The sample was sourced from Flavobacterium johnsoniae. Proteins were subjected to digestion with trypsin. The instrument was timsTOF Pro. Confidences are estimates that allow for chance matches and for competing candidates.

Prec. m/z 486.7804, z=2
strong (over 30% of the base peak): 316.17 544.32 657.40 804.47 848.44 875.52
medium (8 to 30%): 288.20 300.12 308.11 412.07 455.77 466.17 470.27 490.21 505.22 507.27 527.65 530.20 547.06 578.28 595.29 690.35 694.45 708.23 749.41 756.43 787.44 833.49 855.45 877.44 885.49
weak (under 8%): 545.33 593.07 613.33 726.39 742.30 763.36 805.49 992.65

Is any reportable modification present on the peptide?
Modifications to report: none.

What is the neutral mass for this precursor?
Neutral mass: 971.546 Da; formula: (m/z − 1.00728) × 2.

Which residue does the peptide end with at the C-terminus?
It is arginine (R).

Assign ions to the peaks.
288.20 is y2, 316.17 is b3, 470.27 is y4-NH3, 544.32 is y5, 657.40 is y6, 787.44 is y7-NH3, 804.47 is y7, 875.52 is y8

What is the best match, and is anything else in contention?
  PAFIGQALR [probable]